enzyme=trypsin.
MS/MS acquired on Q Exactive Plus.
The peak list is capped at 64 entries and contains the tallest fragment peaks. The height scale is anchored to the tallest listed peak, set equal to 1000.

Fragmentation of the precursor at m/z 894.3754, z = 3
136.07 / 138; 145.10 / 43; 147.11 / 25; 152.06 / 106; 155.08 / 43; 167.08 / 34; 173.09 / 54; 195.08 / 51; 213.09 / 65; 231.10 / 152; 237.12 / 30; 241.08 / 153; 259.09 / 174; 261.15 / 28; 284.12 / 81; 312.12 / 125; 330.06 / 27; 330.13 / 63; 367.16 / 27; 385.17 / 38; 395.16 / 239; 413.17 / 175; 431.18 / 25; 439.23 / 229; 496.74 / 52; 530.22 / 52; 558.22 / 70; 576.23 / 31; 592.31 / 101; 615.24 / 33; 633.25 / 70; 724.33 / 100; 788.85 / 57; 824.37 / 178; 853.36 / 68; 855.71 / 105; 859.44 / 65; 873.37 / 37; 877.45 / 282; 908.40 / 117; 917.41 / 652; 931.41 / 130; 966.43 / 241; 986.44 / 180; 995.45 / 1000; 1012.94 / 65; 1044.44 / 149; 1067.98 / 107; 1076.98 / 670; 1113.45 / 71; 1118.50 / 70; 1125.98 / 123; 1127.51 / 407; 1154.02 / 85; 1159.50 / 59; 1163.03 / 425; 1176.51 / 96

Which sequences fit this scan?
EEATYGVWAERDS[+79.9663]DDERPSFGGK
Posterior probability: 0.99

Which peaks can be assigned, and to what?
145.10: internal AT-CO
147.11: y1
155.08: internal AT-H2O
173.09: internal AT
231.10: a2
241.08: b2-H2O
259.09: b2
261.15: y3
312.12: b3-H2O
330.13: b3
413.17: b4-H2O
431.18: b4
439.23: y8^2
496.74: y9^2
576.23: b5-H2O
592.31: y6
633.25: b6-H2O
724.33: y13-H3PO4^2
788.85: y14-H3PO4^2
824.37: y15-H3PO4^2
859.44: y8-H2O
873.37: y15^2
877.45: y8
917.41: y16-H3PO4^2
995.45: y18-H3PO4^2
1044.44: y18^2
1076.98: y19-H3PO4^2
1125.98: y19^2
1127.51: y20-H3PO4^2
1163.03: y21-H3PO4^2
1176.51: y20^2

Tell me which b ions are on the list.
b2, b3 and b4.

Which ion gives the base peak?
Assignment for m/z 995.45: y18-H3PO4^2, i.e. the last 18 residues (GVWAERDSDDERPSFGGK), charge 2+ after loss of phosphoric acid.